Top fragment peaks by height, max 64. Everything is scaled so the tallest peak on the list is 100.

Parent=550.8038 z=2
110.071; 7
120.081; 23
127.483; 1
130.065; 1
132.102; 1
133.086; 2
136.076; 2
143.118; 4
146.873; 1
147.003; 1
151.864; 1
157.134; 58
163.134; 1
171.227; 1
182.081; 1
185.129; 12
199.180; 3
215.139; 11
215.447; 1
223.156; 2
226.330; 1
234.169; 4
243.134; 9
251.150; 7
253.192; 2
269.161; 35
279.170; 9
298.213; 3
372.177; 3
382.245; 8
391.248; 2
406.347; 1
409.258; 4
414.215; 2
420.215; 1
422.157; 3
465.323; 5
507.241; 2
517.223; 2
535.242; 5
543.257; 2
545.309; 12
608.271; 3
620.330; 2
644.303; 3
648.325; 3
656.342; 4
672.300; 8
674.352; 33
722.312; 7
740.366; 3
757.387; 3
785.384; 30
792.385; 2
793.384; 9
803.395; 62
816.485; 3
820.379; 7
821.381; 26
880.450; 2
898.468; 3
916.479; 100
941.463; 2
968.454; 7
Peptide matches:
1) AIIEEYLHL: 0.99
Modified residues: none
Intensity explained: 71%
Backbone bonds with an ion: 7 of 8
Protein match: Eukaryotic translation initiation factor 4 gamma 1 (EIF4G1, Q04637)
Precursor neutral mass: 1099.593 Da
Order not fixed by the main ion series: A1-I2
Assignments:
110.071; 7 <H immonium>
120.081; 23 <?>
127.483; 1 <?>
130.065; 1 <?>
132.102; 1 <y1>
133.086; 2 <?>
136.076; 2 <Y immonium>
143.118; 4 <?>
146.873; 1 <?>
147.003; 1 <?>
151.864; 1 <?>
157.134; 58 <a2>
163.134; 1 <?>
171.227; 1 <?>
182.081; 1 <?>
185.129; 12 <b2>
199.180; 3 <?>
215.139; 11 <internal-IE-CO>
215.447; 1 <?>
223.156; 2 <?>
226.330; 1 <?>
234.169; 4 <?>
243.134; 9 <internal-IE>
251.150; 7 <y2-H2O>
253.192; 2 <?>
269.161; 35 <y2>
279.170; 9 <?>
298.213; 3 <b3>
372.177; 3 <internal-IEE>
382.245; 8 <y3>
391.248; 2 <?>
406.347; 1 <?>
409.258; 4 <?>
414.215; 2 <internal-YLH>
420.215; 1 <?>
422.157; 3 <internal-EEY>
465.323; 5 <?>
507.241; 2 <?>
517.223; 2 <?>
535.242; 5 <internal-IEEY>
543.257; 2 <internal-EYLH>
545.309; 12 <y4>
608.271; 3 <?>
620.330; 2 <?>
644.303; 3 <?>
648.325; 3 <?>
656.342; 4 <y5-H2O>
672.300; 8 <?>
674.352; 33 <y5>
722.312; 7 <?>
740.366; 3 <?>
757.387; 3 <?>
785.384; 30 <y6-H2O>
792.385; 2 <?>
793.384; 9 <?>
803.395; 62 <y6>
816.485; 3 <?>
820.379; 7 <?>
821.381; 26 <?>
880.450; 2 <?>
898.468; 3 <y7-H2O>
916.479; 100 <y7>
941.463; 2 <?>
968.454; 7 <?>

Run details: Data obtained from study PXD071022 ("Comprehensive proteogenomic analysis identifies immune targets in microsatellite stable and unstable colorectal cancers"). The sample was obtained from Homo sapiens. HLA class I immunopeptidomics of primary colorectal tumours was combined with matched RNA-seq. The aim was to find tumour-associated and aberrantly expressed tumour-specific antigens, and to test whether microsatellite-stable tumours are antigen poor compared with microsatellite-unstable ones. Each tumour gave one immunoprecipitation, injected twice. Recorded for this sample: material: primary tumor tissue (colon); clinical group: colorectal adenocarcinoma; extract: HLA class I peptides (W6/32 immunoprecipitation). Protease digestion: not performed. Run on Orbitrap Ascend.